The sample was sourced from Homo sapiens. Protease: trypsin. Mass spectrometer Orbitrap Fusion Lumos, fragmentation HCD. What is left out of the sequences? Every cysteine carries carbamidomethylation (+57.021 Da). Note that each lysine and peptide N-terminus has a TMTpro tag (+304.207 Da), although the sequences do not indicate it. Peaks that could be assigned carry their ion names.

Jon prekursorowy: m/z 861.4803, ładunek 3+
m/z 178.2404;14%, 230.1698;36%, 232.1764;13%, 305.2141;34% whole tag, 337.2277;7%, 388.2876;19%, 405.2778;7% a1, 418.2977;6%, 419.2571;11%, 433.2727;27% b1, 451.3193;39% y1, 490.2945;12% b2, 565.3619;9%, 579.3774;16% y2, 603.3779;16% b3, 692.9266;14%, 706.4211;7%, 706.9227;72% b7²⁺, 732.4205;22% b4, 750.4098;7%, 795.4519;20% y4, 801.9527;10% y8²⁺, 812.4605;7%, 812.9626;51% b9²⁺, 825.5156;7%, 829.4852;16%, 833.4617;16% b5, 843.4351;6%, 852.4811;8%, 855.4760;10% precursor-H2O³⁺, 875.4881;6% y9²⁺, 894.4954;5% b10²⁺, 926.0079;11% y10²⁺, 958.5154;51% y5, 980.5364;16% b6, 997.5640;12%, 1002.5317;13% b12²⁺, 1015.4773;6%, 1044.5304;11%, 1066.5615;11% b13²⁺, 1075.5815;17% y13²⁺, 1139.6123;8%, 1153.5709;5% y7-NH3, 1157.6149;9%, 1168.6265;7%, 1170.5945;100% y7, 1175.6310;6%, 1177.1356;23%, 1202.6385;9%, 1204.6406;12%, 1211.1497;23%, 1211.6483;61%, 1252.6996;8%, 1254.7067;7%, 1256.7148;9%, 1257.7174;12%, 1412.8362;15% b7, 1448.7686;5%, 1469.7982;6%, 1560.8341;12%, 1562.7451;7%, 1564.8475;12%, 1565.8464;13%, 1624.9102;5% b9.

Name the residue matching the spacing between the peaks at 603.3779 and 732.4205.
They sit 129.0426 apart, and that matches glutamate (E) (residue mass 129.0426).

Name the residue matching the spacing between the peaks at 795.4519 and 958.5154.
The spacing of 163.0635 matches tyrosine (Y), whose residue mass is 163.0633.

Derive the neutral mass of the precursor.
It is 2581.419 Da, since (m/z − 1.00728) × 3 gives that value.

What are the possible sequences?
QGLETFKPDYSEQK (99%)

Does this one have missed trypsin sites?
None were missed.

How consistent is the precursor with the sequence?
We calculate m/z 861.4809, so the error is -0.7 ppm.